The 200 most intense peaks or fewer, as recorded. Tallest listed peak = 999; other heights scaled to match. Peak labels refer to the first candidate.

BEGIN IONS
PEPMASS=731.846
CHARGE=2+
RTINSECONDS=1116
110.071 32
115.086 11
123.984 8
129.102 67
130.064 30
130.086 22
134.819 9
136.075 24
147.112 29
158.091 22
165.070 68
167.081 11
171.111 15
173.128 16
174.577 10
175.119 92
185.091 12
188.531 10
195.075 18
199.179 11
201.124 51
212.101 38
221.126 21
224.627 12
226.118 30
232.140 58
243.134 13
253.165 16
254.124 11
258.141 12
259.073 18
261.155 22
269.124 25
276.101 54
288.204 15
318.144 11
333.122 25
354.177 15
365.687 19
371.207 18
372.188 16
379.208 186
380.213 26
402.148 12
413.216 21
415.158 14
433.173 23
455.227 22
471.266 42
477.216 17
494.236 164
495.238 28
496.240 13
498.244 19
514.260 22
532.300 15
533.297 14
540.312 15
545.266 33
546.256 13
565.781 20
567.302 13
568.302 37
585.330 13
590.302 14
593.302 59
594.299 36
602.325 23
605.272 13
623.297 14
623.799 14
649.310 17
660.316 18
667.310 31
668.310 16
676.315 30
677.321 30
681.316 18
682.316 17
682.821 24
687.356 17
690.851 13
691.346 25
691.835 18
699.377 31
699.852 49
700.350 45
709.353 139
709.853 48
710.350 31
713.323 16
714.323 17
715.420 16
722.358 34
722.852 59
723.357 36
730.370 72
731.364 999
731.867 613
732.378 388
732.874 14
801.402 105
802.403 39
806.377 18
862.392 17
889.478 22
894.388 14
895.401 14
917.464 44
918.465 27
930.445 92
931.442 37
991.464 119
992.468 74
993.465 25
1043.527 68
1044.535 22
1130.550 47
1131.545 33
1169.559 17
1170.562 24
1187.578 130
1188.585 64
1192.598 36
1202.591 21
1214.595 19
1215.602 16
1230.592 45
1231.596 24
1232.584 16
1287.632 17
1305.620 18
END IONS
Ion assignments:
y1	175.119
y3	379.208
y4	494.236
y5	593.302
y6++	365.687
y7	801.402
y8	930.445
y9	1043.527
y10	1130.550
y10++	565.781
y11	1187.578
b2	276.101
b3	333.122
y1-NH3	158.091
y4-NH3	477.216
y11-H2O	1169.559
y11-NH3	1170.562
y12-H2O++	649.310
b2-CH4SO	212.101
b2-NH3	259.073
b3-CH4SO	269.124
b4-H2O	402.148
b8-CH4SO	806.377
imm H	110.071
y3 13C	380.213
y4 13C	495.238
y4 13C2	496.240
y7 13C	802.403
y8 13C	931.442
y9 13C	1044.535
y10 13C	1131.545
y11 13C	1188.585
Candidates, best first:
1) M(ox)QGSLEAHVN(deam)GFR (prob. 90%)
Mods: oxidation on M1 and deamidation on N10
Chemical formula: C61H95N19O21S
Cleavages seen: 10 of 12
Neutral mass: 1461.677 Da
Order not shown by the fragments: M1-Q2, G11-F12

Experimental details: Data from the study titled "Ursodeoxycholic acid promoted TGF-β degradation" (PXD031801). The sample was taken from Mus musculus. Proteins were digested with trypsin. The instrument was Orbitrap Fusion Lumos, and the fragmentation method was HCD.